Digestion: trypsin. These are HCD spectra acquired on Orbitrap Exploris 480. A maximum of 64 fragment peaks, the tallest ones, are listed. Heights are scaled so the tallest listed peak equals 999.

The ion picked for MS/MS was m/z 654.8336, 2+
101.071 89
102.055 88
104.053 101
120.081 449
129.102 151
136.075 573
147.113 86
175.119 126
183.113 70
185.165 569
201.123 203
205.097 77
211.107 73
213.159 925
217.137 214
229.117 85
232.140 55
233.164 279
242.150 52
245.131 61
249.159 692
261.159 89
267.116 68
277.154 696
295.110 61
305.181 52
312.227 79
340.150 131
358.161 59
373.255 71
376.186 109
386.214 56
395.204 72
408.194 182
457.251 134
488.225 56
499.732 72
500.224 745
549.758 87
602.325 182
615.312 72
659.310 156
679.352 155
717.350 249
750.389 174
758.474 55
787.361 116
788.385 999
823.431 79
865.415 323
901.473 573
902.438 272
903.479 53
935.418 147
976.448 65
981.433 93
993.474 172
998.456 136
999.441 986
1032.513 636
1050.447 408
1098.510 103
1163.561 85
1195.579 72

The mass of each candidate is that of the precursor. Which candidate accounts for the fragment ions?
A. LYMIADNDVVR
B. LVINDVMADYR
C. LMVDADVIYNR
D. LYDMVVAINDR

LYMIADNDVVR, option A. Totals of matched b and y ions: 10 for A, 3 for B, 3 for C and 4 for D.

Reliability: 99%
Peak identities:
y1	175.119
y3	373.255
y5	602.325
y6	717.350
y7	788.385
y8	901.473
y9	1032.513
y10	1195.579
b2	277.154
b3	408.194
a2	249.159
M immonium	104.053
Y immonium	136.075
Looks chimeric with: FLDFESDAPNR, 2+, precursor 655.80. Ions: b2 261.159, b3 376.186, y3 386.214, y4 457.251, y6 659.310, y8 935.418, y9 1050.447